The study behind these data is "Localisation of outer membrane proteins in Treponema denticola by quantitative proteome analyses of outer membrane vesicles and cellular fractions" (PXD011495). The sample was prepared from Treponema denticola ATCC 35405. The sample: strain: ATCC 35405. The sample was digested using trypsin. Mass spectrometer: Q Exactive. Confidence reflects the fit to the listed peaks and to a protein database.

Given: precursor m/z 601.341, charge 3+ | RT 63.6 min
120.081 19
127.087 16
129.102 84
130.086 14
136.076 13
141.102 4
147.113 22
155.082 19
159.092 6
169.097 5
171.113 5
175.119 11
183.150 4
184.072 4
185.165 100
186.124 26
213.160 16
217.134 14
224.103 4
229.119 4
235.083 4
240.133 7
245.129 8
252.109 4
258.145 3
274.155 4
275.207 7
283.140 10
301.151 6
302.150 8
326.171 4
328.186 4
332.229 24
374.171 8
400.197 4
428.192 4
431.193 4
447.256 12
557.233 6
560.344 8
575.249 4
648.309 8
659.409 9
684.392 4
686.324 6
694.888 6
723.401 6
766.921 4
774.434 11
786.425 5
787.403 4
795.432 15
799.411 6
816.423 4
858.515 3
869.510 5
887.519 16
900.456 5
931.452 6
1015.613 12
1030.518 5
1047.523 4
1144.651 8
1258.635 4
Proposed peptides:
1. VIGSGPFEKLDVLDGKK - 99%
Calculated monoisotopic mass: 1800.9985 Da | Share of listed intensity explained: 72% | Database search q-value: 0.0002 | From protein: NAD-dependent epimerase/dehydratase domain-containing protein (TDE_2401, Q73JL7) | Organism: Treponema denticola
What each peak is:
147.11 y(1)
275.21 y(2)
332.23 y(3)
447.26 y(4)
560.34 y(5)
659.41 y(6)
774.43 y(7)
887.52 y(8)
1015.61 y(9)
1144.65 y(10)
694.89 y(12)++
723.40 y(13)++
766.92 y(14)++
795.43 y(15)++
213.16 b(2)
787.40 b(8)
129.10 y(1)-H2O
130.09 y(1)-NH3
869.51 y(8)-H2O
786.43 y(15)-H2O++
185.17 a(2)
171.11 IG internal
186.12 GK internal
217.13 PF-CO internal
229.12 LD internal
240.13 EK-H2O internal
245.13 PF internal
258.15 EK internal
301.15 DGK internal
328.19 LDV internal
374.17 PFE internal
431.19 GPFE internal
120.08 immonium F
Likely interfering peptide: GPFTLYNYAR/2 at m/z 601.30, with b(2) 155.08, y(1) 175.12, b(3) 302.15, y(5) 686.32, y(6) 799.41, y(7) 900.46, y(8) 1047.52